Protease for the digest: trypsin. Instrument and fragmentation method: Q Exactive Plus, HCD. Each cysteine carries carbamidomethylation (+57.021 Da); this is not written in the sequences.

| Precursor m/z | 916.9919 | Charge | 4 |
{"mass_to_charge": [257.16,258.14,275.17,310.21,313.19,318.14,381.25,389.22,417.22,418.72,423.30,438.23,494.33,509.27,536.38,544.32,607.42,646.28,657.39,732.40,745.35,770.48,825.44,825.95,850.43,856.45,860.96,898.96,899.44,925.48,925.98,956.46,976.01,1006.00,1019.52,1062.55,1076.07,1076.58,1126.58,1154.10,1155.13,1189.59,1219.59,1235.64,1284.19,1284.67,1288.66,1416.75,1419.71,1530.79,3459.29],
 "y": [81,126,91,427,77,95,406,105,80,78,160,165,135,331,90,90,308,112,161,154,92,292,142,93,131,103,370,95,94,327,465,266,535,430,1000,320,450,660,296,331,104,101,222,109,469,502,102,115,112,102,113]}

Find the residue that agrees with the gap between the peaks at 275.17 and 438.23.
The spacing comes out at 163.06. That corresponds to tyrosine (Y), residue mass 163.06.

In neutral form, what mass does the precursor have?
The value is 3663.938 Da, the product of (m/z − 1.00728) and 4.

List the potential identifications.
ILPVLAYGPSSPYGVLSTEASVGAITRDDLIAYQK
Confidence: 99%
Alternatives: none

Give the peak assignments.
275.17: y2+; 438.23: y3+; 509.27: y4+; 732.40: y13++; 825.44: y15++; 860.96: y16++; 925.48: y17++; 976.01: y18++; 1019.52: y19++; 1076.07: y20++; 1154.10: y22++; 1235.64: y23++; 856.45: y24+++; 423.30: b4+; 536.38: b5+; 607.42: b6+; 770.48: b7+; 257.16: y2-H2O+; 258.14: y2-NH3+; 417.22: y7-NH3++; 310.21: internal LPV; 318.14: internal YGP; 381.25: internal PVLA; 925.98: y17++ iso1; 1076.58: y20++ iso1